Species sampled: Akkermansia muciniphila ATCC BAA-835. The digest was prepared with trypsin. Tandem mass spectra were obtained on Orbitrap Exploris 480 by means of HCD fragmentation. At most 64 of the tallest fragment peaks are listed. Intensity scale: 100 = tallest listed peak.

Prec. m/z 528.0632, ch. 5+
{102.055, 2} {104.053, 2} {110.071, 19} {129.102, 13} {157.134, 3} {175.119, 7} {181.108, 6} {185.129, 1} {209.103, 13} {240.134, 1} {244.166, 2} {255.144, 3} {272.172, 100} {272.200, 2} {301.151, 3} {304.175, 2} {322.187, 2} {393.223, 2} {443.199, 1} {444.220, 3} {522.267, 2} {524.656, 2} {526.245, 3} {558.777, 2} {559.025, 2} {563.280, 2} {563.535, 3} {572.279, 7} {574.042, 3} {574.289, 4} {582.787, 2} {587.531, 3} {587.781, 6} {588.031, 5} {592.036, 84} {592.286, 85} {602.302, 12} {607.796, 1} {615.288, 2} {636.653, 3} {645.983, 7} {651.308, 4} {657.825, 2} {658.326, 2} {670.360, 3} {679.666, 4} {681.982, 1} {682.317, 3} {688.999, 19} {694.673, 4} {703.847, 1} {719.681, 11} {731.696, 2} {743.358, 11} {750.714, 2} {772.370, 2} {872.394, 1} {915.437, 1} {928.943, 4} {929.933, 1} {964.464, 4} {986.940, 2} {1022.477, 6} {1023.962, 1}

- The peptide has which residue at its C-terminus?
  The residue is arginine (R).

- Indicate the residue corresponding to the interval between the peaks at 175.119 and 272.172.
  They sit 97.053 apart, and that matches proline (P) (residue mass 97.053).

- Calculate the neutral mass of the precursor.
  Subtract 1.00728 from the m/z and multiply the result by 5: 2635.280 Da.

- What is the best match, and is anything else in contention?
  HALAEEERDLLERQNMEKGDPR
Match confidence: high, 99%
Other possibilities: none

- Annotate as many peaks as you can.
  {"y1": 175.119, "y2": 272.172, "y4": 444.220, "y19^3": 772.370, "b2": 209.103, "b3": 322.187, "b4": 393.223, "b5": 522.267, "b6": 651.308, "b9^2": 526.245, "b10^2": 582.787, "b12^2": 703.847, "b15^3": 602.302, "b16^3": 645.983, "b17^3": 688.999, "b18^3": 731.696, "y2-NH3": 255.144, "b3-H2O": 304.175, "a2": 181.108, "precursor-NH3^5": 524.656, "int(AL-CO)": 157.134, "int(AL)": 185.129, "int(KGD)": 301.151, "imm(E)": 102.055, "imm(M)": 104.053, "imm(H)": 110.071}

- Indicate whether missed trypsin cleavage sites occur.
  The missed-cleavage count is 3, with no cut after R8, R13 and K18.

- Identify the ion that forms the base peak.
  At m/z 272.172: y2, corresponding to the last 2 residues (PR), charge 1+.